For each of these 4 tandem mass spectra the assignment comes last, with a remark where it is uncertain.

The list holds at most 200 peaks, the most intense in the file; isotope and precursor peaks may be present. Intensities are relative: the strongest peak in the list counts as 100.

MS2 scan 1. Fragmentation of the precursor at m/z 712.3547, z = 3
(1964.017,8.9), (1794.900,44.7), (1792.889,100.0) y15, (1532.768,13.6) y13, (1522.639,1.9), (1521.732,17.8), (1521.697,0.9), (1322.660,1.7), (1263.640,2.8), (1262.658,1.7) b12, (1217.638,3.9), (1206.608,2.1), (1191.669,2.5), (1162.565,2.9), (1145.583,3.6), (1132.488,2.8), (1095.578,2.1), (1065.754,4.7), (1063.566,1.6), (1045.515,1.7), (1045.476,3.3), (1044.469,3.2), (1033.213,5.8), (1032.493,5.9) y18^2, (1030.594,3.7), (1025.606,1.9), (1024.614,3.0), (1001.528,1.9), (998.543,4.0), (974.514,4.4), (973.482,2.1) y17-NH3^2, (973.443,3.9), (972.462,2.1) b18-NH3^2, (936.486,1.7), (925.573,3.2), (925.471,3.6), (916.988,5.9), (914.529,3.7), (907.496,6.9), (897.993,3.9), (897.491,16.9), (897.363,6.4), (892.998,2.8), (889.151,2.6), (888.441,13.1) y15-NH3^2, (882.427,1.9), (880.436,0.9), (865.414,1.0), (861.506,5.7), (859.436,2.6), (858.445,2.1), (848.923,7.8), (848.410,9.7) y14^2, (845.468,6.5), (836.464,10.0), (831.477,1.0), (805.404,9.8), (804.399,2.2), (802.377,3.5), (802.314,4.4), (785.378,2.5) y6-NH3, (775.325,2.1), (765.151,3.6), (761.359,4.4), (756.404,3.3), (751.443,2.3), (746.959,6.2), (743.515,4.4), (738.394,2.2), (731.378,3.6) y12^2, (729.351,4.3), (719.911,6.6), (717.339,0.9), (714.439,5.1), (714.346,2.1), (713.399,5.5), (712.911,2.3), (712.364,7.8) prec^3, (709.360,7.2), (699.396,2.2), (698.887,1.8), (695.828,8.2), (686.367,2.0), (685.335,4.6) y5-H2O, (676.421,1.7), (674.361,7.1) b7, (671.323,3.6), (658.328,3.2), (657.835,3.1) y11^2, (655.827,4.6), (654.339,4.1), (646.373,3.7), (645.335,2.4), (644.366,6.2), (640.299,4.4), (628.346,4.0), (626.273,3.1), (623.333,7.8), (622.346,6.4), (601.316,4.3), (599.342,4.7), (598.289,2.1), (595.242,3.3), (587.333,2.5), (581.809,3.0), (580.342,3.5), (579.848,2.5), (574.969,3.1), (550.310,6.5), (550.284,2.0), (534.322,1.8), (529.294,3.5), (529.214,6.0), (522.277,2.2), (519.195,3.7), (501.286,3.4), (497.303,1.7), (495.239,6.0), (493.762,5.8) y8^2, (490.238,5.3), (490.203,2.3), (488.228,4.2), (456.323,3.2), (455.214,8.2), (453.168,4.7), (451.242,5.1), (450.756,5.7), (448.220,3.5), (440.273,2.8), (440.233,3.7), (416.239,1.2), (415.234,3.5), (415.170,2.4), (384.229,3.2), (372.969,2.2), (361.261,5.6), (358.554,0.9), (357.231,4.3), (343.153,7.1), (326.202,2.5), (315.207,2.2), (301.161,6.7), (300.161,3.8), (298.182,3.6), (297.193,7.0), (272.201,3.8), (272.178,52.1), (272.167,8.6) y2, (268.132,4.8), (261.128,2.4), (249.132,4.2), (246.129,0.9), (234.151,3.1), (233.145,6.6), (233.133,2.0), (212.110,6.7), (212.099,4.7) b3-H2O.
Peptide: ATGIPYAFAPC[+57.0215]IAVC[+57.0215]RDPR (40%)

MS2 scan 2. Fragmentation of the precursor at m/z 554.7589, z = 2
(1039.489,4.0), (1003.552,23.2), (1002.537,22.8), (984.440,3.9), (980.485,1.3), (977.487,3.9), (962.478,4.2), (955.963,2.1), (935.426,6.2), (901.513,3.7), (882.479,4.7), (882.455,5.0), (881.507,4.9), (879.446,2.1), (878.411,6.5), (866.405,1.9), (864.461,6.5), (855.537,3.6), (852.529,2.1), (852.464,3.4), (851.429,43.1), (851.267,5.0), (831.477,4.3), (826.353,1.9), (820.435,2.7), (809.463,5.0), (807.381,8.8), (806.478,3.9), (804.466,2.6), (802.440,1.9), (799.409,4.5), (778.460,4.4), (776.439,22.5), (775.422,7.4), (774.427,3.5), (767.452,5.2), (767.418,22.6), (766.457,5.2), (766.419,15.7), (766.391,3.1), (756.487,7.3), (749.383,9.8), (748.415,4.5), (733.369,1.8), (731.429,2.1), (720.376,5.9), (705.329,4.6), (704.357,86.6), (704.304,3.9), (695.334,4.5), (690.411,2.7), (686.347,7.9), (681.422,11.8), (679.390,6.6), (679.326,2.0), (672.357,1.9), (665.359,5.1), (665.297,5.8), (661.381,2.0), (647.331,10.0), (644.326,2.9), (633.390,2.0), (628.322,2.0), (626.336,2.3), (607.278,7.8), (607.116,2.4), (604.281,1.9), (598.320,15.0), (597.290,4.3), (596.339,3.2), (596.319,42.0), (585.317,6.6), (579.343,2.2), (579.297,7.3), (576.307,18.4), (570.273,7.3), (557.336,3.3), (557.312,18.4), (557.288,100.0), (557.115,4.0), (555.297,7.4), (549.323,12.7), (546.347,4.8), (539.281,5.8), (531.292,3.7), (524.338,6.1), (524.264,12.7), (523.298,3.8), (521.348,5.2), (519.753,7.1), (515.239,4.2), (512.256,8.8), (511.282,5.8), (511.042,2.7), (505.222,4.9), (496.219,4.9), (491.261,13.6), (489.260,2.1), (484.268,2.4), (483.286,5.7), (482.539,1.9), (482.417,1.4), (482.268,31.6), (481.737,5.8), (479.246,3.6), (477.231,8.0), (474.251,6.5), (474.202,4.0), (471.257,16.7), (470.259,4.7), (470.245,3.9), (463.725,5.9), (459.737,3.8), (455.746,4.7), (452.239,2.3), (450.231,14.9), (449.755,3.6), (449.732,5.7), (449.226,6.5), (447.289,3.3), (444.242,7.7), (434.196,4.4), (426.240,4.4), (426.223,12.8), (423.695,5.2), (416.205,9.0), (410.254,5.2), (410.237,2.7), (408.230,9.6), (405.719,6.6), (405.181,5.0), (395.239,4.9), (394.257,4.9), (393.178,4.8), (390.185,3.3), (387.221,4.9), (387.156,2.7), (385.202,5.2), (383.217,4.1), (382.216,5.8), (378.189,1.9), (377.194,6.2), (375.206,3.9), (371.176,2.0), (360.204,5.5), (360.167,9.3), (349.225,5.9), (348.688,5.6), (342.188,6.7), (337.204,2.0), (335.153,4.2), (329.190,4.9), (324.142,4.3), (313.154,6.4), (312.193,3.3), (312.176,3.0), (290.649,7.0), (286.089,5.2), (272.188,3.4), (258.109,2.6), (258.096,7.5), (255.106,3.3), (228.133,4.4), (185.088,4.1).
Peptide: unidentified

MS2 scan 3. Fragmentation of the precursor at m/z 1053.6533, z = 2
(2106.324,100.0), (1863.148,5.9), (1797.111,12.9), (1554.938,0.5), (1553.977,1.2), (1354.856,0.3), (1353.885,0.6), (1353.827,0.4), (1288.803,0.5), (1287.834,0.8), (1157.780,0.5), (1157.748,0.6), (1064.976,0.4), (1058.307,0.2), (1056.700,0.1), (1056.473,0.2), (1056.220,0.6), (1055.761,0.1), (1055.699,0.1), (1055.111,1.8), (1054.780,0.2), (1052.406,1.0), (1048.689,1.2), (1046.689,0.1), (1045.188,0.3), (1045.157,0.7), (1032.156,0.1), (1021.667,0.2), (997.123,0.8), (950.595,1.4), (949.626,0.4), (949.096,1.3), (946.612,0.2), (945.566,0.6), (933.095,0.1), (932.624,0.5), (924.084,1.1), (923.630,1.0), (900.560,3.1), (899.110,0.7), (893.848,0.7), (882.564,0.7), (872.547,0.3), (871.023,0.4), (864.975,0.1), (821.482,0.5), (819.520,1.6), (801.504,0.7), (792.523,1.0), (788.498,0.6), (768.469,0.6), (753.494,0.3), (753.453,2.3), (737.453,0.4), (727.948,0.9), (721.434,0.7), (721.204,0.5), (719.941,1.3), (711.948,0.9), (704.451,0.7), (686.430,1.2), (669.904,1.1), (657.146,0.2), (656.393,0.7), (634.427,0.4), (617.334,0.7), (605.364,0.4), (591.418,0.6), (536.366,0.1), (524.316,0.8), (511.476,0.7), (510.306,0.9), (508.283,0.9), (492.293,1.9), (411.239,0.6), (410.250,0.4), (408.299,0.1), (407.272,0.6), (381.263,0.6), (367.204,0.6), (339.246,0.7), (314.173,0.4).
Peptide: unidentified

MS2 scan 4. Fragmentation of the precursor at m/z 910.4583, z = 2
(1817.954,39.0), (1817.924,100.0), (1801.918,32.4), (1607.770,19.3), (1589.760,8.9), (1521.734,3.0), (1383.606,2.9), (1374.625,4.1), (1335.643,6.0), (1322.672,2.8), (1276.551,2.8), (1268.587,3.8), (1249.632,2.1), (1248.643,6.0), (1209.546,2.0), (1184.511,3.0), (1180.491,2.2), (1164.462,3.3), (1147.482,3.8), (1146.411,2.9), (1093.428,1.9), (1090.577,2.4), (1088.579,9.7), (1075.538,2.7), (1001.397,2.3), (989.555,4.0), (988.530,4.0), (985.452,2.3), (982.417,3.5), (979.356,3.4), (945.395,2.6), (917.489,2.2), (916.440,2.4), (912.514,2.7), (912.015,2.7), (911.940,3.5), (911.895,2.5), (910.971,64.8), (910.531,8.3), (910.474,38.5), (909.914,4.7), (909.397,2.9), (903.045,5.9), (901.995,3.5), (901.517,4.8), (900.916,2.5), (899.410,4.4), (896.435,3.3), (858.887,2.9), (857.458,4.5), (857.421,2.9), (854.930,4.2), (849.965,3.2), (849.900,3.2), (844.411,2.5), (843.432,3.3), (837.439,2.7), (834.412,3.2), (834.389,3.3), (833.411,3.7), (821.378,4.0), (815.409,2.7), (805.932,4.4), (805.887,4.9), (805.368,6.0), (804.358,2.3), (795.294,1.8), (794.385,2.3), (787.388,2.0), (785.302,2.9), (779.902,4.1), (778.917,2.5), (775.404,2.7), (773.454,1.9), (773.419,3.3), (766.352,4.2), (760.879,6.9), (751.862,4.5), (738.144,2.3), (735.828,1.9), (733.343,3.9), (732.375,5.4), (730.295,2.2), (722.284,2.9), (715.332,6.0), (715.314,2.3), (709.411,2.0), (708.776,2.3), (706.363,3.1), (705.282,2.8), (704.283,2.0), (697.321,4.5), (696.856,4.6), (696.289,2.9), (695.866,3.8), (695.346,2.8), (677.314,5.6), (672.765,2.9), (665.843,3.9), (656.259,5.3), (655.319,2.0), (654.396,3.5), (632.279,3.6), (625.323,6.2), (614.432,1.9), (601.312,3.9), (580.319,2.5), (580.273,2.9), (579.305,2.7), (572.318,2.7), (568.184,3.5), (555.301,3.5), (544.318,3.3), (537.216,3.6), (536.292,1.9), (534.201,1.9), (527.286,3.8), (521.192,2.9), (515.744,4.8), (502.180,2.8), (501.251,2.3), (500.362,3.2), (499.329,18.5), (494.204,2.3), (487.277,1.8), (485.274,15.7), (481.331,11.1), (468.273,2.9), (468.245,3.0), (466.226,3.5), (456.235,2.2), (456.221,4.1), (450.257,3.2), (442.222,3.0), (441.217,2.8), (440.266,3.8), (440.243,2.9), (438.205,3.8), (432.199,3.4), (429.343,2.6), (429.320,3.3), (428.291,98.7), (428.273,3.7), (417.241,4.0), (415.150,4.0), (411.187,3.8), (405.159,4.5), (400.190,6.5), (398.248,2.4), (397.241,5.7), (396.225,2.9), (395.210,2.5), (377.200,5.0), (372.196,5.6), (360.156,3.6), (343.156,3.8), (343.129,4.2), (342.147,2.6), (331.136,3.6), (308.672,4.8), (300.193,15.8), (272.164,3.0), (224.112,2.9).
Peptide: unassigned

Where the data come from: Organism: Arabidopsis thaliana. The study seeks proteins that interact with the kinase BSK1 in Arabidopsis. Sample conditions: material: seedlings; time: 10 days; extract: anti-GFP immunoprecipitation. The peptides result from digestion with trypsin. Acquisition details: instrument timsTOF Pro, fragmentation CID.